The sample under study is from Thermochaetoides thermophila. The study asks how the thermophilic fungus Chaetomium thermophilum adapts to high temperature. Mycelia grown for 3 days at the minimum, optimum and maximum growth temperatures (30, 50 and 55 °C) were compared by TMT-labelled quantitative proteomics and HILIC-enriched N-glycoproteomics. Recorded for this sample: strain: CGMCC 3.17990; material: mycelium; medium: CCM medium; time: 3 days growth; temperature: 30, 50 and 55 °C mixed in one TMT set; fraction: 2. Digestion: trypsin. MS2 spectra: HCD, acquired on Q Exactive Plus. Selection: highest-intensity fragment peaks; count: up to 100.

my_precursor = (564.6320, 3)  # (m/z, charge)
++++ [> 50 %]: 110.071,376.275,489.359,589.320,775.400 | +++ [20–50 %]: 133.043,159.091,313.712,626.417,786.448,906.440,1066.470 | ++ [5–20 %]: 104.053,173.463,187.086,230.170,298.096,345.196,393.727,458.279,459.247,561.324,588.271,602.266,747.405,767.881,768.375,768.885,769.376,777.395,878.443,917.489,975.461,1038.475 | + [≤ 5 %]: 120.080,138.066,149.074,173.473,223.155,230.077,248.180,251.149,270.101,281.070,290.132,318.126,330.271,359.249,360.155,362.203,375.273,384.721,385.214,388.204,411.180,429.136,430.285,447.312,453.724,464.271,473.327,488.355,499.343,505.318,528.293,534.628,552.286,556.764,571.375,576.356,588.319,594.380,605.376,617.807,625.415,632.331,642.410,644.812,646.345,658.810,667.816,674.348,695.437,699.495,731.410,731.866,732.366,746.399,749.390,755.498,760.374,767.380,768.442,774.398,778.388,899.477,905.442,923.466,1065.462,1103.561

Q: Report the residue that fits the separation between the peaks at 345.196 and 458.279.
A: The gap comes to 113.083. The residue that fits is leucine or isoleucine (L/I), residue mass 113.084.

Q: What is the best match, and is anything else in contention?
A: [+229.1629]-DLMWMC[+57.0215]HLK[+229.1629] - confident

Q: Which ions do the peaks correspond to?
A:
m/z 489.359: y2+
m/z 589.320: b3+
m/z 376.275: y1+
m/z 775.400: b4+
m/z 110.071: imm. H
m/z 626.417: y3+
m/z 906.440: b5+
m/z 786.448: y4+
m/z 1066.470: b6+
m/z 159.091: imm. W
m/z 313.712: y3++
m/z 133.043: imm. C(cam)
m/z 104.053: imm. M
m/z 458.279: b2+
m/z 393.727: y4++
m/z 230.170: cleaved tag
m/z 1038.475: a6+
m/z 747.405: a4+
m/z 917.489: y5+
m/z 345.196: b1+
m/z 602.266: b7++
m/z 298.096: C[+57.0215]H internal
m/z 878.443: a5+
m/z 459.247: y5++
m/z 561.324: a3+
m/z 251.149: HL internal
m/z 223.155: HL-CO internal
m/z 270.101: C[+57.0215]H-CO internal
m/z 552.286: y6++
m/z 1103.561: y6+
m/z 430.285: a2+
m/z 385.214: y4-NH3++
m/z 318.126: MW internal
m/z 411.180: C[+57.0215]HL internal
m/z 429.136: MC[+57.0215]H internal
m/z 658.810: b8++
m/z 359.249: y1-NH3+
m/z 617.807: y7++
m/z 768.442: y4-H2O+
m/z 674.348: y8++
m/z 290.132: MW-CO internal

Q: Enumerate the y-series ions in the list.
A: y1, y2, y3, y4, y5, y6, y7 and y8.

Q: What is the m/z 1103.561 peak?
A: The ion y6+ accounts for m/z 1103.561: the last 6 residues (WMCHLK), charge 1+.

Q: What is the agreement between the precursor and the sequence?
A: Against the calculated m/z of 564.6327, the error is -1.3 ppm.

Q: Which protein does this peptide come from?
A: Putative bhlh/zip transcription factor (CTHT_0009920, G0S0G3, Chaetomium thermophilum), residues 388 to 396.